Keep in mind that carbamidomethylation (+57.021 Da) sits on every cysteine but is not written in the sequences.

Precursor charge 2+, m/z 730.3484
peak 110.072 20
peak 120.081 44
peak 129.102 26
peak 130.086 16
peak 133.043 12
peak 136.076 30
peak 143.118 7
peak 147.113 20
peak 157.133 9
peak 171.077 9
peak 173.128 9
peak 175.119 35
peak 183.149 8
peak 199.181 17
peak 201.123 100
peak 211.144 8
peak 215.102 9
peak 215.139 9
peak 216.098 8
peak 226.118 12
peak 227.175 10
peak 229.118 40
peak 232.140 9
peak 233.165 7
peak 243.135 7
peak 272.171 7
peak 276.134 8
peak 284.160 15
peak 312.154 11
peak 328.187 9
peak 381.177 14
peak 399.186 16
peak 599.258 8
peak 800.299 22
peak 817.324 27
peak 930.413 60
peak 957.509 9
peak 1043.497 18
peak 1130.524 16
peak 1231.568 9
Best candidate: DITSIIW(diox)CTYR, very likely
PTMs: dioxidation on W7; Formula: C64H98N16O21S; Theoretical neutral mass: 1458.6813 Da; Backbone bonds with an ion: 7 of 10; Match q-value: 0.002; Precursor neutral mass: 1458.682 Da
What each peak is:
peak 110.072 20 ?
peak 120.081 44 ?
peak 129.102 26 ?
peak 130.086 16 ?
peak 133.043 12 immonium C(cam)
peak 136.076 30 immonium Y
peak 143.118 7 ?
peak 147.113 20 ?
peak 157.133 9 ?
peak 171.077 9 ?
peak 173.128 9 ?
peak 175.119 35 y1
peak 183.149 8 ?
peak 199.181 17 int II-CO
peak 201.123 100 a2
peak 211.144 8 ?
peak 215.102 9 ?
peak 215.139 9 int IT
peak 216.098 8 ?
peak 226.118 12 ?
peak 227.175 10 int II
peak 229.118 40 b2
peak 232.140 9 ?
peak 233.165 7 ?
peak 243.135 7 ?
peak 272.171 7 ?
peak 276.134 8 ?
peak 284.160 15 ?
peak 312.154 11 b3-H2O
peak 328.187 9 ?
peak 381.177 14 ?
peak 399.186 16 b4-H2O
peak 599.258 8 y4
peak 800.299 22 y5-NH3
peak 817.324 27 y5
peak 930.413 60 y6
peak 957.509 9 ?
peak 1043.497 18 y7
peak 1130.524 16 y8
peak 1231.568 9 y9

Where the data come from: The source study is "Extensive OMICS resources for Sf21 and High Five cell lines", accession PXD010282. Species listed for the study: Spodoptera frugiperda and Trichoplusia ni. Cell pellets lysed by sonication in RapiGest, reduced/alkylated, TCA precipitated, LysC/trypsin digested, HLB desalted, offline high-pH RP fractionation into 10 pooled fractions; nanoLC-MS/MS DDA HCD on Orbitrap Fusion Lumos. The sample: strain: Sf21; material: cells; extract: tryptic peptides, high pH reversed-phase prefractionated; method: MaxQuant Andromeda peak list, HCD FTMS. The digest was prepared with trypsin. Charge deconvolution was applied to those fragments whose charge was readable.